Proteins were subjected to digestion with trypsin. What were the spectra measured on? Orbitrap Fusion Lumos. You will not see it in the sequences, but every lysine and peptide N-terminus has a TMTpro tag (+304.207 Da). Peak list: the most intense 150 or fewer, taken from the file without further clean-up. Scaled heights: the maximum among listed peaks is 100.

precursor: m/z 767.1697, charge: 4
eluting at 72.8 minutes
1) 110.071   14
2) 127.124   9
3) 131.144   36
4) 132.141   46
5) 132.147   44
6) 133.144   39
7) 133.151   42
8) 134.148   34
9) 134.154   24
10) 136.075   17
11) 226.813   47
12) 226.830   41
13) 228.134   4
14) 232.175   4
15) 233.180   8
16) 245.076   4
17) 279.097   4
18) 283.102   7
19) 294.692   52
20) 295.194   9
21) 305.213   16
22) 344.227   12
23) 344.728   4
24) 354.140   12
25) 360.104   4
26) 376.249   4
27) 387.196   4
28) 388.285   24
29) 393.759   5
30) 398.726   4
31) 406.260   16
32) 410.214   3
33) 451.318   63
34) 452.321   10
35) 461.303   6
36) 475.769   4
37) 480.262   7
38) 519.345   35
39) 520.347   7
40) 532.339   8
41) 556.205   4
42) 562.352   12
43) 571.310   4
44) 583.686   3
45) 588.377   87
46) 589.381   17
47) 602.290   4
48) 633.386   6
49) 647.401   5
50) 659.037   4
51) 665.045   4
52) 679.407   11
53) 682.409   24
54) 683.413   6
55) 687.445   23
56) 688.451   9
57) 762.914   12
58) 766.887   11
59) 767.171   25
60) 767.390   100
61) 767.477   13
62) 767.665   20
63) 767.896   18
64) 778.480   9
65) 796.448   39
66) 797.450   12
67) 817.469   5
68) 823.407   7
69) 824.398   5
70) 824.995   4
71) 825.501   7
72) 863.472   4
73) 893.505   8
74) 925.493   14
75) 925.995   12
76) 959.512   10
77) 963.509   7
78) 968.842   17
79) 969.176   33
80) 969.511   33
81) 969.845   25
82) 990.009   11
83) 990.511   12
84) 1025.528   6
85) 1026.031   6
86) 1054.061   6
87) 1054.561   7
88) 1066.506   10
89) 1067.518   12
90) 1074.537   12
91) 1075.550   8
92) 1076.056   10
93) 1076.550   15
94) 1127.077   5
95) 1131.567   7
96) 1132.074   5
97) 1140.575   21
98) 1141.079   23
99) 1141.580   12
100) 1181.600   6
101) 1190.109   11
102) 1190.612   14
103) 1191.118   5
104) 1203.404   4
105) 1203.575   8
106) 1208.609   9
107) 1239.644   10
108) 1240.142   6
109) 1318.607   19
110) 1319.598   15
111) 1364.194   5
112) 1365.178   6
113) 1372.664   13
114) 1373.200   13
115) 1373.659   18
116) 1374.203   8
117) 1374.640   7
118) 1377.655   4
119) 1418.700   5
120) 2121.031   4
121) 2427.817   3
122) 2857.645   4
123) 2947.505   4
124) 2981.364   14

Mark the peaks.
451.32 = y(1), 588.38 = y(2), 294.69 = y(2)(2+), 687.45 = y(3), 344.23 = y(3)(2+), 393.76 = y(4)(2+), 825.00 = y(9)(2+), 406.26 = b(1), 519.35 = b(2), 682.41 = b(3), 796.45 = b(4), 959.51 = b(5), 1074.54 = b(6), 1203.58 = b(7), 1318.61 = b(8), 925.49 = b(10)(2+), 990.01 = b(11)(2+), 1025.53 = b(12)(2+), 1140.58 = b(14)(2+), 1190.11 = b(15)(2+), 1239.64 = b(16)(2+), 1131.57 = b(14)-H2O(2+), 1181.60 = b(15)-NH3(2+), 762.91 = parent-NH3(4+), 767.17 = parent(4+), 245.08 = internal-DE, 279.10 = internal-YD, 360.10 = internal-DED, 556.21 = internal-YNYD, 562.35 = internal-KE, 633.39 = internal-KEA, 647.40 = internal-DVK, 110.07 = Imm-H, 136.08 = Imm-Y, 305.21 = tag ion, 127.12 = tag reporter, 131.14 = tag reporter, 132.14 = tag reporter, 132.15 = tag reporter, 133.14 = tag reporter, 133.15 = tag reporter, 134.15 = tag reporter, 134.15 = tag reporter, 295.19 = y(2)(2+)+i, 344.73 = y(3)(2+)+i, 452.32 = y(1)+i, 520.35 = b(2)+i, 589.38 = y(2)+i, 683.41 = b(3)+i, 688.45 = y(3)+i, 797.45 = b(4)+i, 825.50 = y(9)(2+)+i, 926.00 = b(10)(2+)+i, 990.51 = b(11)(2+)+i, 1026.03 = b(12)(2+)+i, 1132.07 = b(14)-H2O(2+)+i, 1141.08 = b(14)(2+)+i, 1141.58 = b(14)(2+)+2i, 1190.61 = b(15)(2+)+i, 1191.12 = b(15)(2+)+2i, 1240.14 = b(16)(2+)+i

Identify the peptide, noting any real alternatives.
TIYNYDEDVKEATEVVHK - near certain

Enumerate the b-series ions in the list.
b1, b2, b3, b4, b5, b6, b7, b8, b10, b11, b12, b14, b15 and b16.